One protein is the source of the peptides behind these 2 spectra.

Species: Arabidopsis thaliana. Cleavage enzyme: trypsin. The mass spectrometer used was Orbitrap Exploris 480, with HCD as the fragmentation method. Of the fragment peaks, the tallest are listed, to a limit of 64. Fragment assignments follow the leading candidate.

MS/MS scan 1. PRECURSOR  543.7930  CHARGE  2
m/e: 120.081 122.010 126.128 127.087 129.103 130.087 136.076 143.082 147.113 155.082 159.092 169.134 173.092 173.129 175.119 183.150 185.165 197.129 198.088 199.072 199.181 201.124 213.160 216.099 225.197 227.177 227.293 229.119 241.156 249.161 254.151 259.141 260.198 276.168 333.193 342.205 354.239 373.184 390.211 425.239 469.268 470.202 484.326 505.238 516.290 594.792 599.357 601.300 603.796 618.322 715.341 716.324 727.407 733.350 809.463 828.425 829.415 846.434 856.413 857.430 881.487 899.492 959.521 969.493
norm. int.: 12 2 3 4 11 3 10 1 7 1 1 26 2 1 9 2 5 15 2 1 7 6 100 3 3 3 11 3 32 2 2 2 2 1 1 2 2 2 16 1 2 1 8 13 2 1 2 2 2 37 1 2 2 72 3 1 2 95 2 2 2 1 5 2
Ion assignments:
| m/z | ion |
|---|---|
| 175.119 | y1 +R |
| 276.168 | y2 +T |
| 390.211 | y3 +N |
| 505.238 | y4 +D |
| 618.322 | y5 +I |
| 733.350 | y6 +D |
| 846.434 | y7 +L |
| 959.521 | y8 +L |
| 241.156 | b2 +[Delta:H(2)C(2)]-TL |
| 354.239 | b3 +L |
| 469.268 | b4 +D |
| 259.141 | y2-NH3 |
| 373.184 | y3-NH3 |
| 601.300 | y5-NH3 |
| 715.341 | y6-H2O |
| 716.324 | y6-NH3 |
| 828.425 | y7-H2O |
| 829.415 | y7-NH3 |
| 213.160 | a2 |
| 198.088 | int NT-H2O |
| 199.181 | int LL-CO |
| 201.124 | int LD-CO |
| 216.099 | int NT |
| 227.177 | int LL |
| 229.119 | int LD |
| 342.205 | int LLD |
Interpretation: [Delta:H(2)C(2)]-TLLDIDNTR
Chance of being right: 85%

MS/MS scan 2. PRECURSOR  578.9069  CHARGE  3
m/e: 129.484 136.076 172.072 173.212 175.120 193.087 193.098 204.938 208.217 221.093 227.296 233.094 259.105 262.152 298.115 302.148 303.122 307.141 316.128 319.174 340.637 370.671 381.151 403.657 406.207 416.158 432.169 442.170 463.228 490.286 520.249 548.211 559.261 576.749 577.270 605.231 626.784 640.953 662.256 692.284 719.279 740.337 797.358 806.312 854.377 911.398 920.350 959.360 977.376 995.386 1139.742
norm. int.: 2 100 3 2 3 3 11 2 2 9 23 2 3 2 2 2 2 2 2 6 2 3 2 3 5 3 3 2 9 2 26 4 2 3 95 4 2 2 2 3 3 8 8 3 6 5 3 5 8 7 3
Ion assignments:
| m/z | ion |
|---|---|
| 175.120 | y1 +R |
| 262.152 | y2 +S |
| 319.174 | y3 +G |
| 406.207 | y4 +S |
| 463.228 | y5 +G |
| 520.249 | y6 +G |
| 577.270 | y7 +G |
| 740.337 | y8 +Y |
| 370.671 | y8 2+ |
| 797.358 | y9 +G |
| 854.377 | y10 +G |
| 911.398 | y11 +G |
| 259.105 | b4 |
| 995.386 | b14 |
| 302.148 | y3-NH3 |
| 559.261 | y7-H2O |
| 548.211 | b7-H2O |
| 605.231 | b8-H2O |
| 662.256 | b9-H2O |
| 719.279 | b10-H2O |
| 806.312 | b11-H2O |
| 920.350 | b13-H2O |
| 977.376 | b14-H2O |
| 172.072 | int GGG |
| 193.098 | int YG-CO |
| 221.093 | int YG |
| 136.076 | Imm-Y |
Interpretation: GSGGSYGGGGSGGGYGGGSGSR
Chance of being right: 99%

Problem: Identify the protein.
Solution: Keratin, type I cytoskeletal 9 (KRT9, P35527, Homo sapiens).

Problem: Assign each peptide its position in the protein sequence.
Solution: TLLDIDNTR (225-233), GSGGSYGGGGSGGGYGGGSGSR (492-513).

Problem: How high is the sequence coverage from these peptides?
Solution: 31 out of 623 residues (5%).